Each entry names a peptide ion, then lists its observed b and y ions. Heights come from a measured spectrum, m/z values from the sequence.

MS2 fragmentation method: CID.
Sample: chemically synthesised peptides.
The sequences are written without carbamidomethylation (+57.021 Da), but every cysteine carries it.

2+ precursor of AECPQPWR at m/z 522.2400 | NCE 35
175.119 3 y1
201.087 7 b2
293.658 1 y4^2
342.185 1 y5^2
361.118 45 b3
361.198 45 y2
422.200 100 y6^2
458.170 34 b4
458.251 34 y3
486.721 2 y7^2
586.229 19 b5
586.310 19 y4
683.282 82 b6
683.362 82 y5
843.393 18 y6
869.361 5 b7

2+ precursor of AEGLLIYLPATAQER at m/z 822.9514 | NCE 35
258.108 1 b3
304.162 1 y2
371.193 3 b4
386.701 1 y7^2
432.220 1 y3
443.243 1 y8^2
484.277 10 b5
503.257 3 y4
524.775 1 y9^2
581.317 1 y10^2
597.361 18 b6
604.305 2 y5
637.859 1 y11^2
675.342 2 y6
694.401 1 y12^2
760.424 25 b7
772.395 100 y7
787.433 1 y14^2
873.508 44 b8
885.479 38 y8
970.561 1 b9
1041.598 1 b10
1048.542 75 y9
1142.646 2 b11
1161.626 30 y10
1213.683 1 b12
1274.710 10 y11
1341.741 1 b13
1387.794 1 y12
1444.816 1 y13
1470.784 1 b14

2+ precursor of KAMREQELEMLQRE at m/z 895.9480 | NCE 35
304.162 1 y2
331.180 1 b3
432.220 2 y3
437.216 1 b7^2
487.281 5 b4
524.261 1 y8^2
545.304 4 y4
558.279 1 b9^2
588.290 2 y9^2
616.324 7 b5
623.800 2 b10^2
676.345 29 y5
680.342 3 b11^2
730.862 7 y11^2
744.371 8 b12^2
744.382 8 b6
796.382 10 y12^2
805.387 8 y6
822.421 41 b13^2
831.901 100 y13^2
873.425 23 b7

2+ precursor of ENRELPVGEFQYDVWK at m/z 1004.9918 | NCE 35
333.192 18 y2
400.194 4 b3
432.261 22 y3
448.235 2 b8^2
529.237 18 b4
547.287 12 y4
557.764 1 y8^2
586.275 3 y9^2
586.291 3 b10^2
635.809 1 y10^2
642.321 41 b5
650.320 3 b11^2
684.335 2 y11^2
710.351 17 y5
731.852 4 b12^2
739.373 4 b6
789.365 7 b13^2
805.398 3 y13^2
838.409 56 y6
838.442 56 b7
838.899 56 b14^2
883.449 12 y14^2
895.463 18 b8
931.939 35 b15^2
940.471 100 y15^2
985.478 35 y7
1024.506 43 b9
1114.520 5 y8
1171.542 60 y9
1171.574 60 b10
1270.610 5 y10
1299.633 24 b11
1367.663 70 y11
1462.696 20 b12
1480.747 18 y12
1577.723 87 b13
1609.790 6 y13
1676.792 93 b14
1765.891 1 y14
1862.871 21 b15
1879.934 1 y15

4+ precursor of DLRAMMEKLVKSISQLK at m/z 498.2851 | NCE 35
147.113 2 y1
193.113 1 b3^2
229.118 2 b2
238.147 1 y4^2
260.197 5 y2
268.504 1 y7^3
294.152 2 b5^2
294.689 3 y5^2
301.527 1 y8^3
338.205 7 y6^2
339.222 2 y9^3
359.672 1 b6^2
363.525 1 b9^3
381.920 6 y10^3
385.219 14 b3
388.255 2 y3
396.547 1 b10^3
402.253 8 y7^2
424.194 9 b7^2
439.246 5 b11^3
451.787 3 y8^2
456.257 15 b4
468.256 20 b12^3
468.615 20 y12^3
475.287 69 y4
488.241 2 b8^2
508.329 12 y9^2
512.295 2 y13^3
534.962 2 b14^3
535.974 14 y14^3
544.783 13 b9^2
572.377 22 y10^2
577.648 8 b15^3
587.297 21 b5
588.007 48 y15^3
588.372 48 y5
594.317 40 b10^2
615.343 9 b16^3
625.702 4 y16^3
636.898 19 y11^2
658.365 100 b11^2
675.404 33 y6
701.881 4 b12^2
702.418 19 y12^2
718.337 15 b6
758.423 3 b13^2
767.938 1 y13^2
801.939 1 b14^2
803.457 5 y14^2
803.499 5 y7
847.380 16 b7
865.968 4 b15^2
881.508 1 y15^2
902.567 1 y8
922.510 1 b16^2
938.050 1 y16^2
975.475 4 b8
1015.651 1 y9
1088.559 2 b9
1187.628 4 b10
1272.789 1 y11
1315.723 1 b11
1403.829 1 y12
1515.839 1 b13

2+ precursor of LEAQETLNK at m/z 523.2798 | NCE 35
147.113 1 y1
243.134 35 b2
261.156 6 y2
314.171 7 b3
366.698 1 y6^2
374.240 5 y3
402.217 8 y7^2
442.230 6 b4
466.738 2 y8^2
475.287 13 y4
571.272 7 b5
604.330 16 y5
672.320 3 b6
732.389 16 y6
785.404 6 b7
803.426 100 y7
899.447 6 b8
932.468 6 y8

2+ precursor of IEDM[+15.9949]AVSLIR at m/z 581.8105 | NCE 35
175.119 8 y1
243.134 23 b2
288.203 14 y2
329.716 1 y6^2
358.161 8 b3
401.287 16 y3
403.234 1 y7^2
460.747 27 y8^2
488.319 90 y4
505.196 10 b4
525.268 10 y9^2
576.233 2 b5
587.388 20 y5
658.425 28 y6
675.302 40 b6
762.334 5 b7
805.460 15 y7
875.418 10 b8
920.487 100 y8
988.502 17 b9
1049.530 7 y9